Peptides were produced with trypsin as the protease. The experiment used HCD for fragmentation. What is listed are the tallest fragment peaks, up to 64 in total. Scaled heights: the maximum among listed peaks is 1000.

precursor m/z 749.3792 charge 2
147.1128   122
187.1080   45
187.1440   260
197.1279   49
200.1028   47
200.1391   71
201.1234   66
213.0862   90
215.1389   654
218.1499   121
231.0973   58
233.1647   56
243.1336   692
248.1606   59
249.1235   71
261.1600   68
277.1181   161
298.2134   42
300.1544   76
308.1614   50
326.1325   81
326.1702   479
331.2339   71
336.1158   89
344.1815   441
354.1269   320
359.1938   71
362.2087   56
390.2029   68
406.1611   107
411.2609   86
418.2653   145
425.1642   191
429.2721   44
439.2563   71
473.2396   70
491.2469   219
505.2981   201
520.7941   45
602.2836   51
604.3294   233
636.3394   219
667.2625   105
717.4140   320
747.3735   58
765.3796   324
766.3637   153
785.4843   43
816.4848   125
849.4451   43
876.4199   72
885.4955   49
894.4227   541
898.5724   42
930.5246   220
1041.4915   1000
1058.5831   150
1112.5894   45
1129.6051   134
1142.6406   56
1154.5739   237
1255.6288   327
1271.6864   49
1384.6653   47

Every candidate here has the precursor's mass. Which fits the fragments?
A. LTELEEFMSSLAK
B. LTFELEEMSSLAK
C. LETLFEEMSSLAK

C (LETLFEEMSSLAK).

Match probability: 0.99
Interpreted peaks:
* 147.1128 = y1
* 200.1391 = y2-H2O
* 201.1234 = y2-NH3
* 213.0862 = internal ET-H2O
* 215.1389 = a2
* 218.1499 = y2
* 231.0973 = internal ET
* 233.1647 = internal LF-CO
* 243.1336 = b2
* 249.1235 = internal FE-CO
* 261.1600 = internal LF
* 277.1181 = internal FE
* 326.1702 = b3-H2O
* 331.2339 = y3
* 344.1815 = b3
* 359.1938 = internal SSLA
* 362.2087 = internal TLF
* 390.2029 = internal LFE
* 406.1611 = internal FEE
* 418.2653 = y4
* 439.2563 = b4-H2O
* 491.2469 = internal ETLF
* 505.2981 = y5
* 604.3294 = b5
* 636.3394 = y6
* 747.3735 = y7-H2O
* 765.3796 = y7
* 876.4199 = y8-H2O
* 894.4227 = y8
* 1041.4915 = y9
* 1154.5739 = y10
* 1255.6288 = y11
* 1384.6653 = y12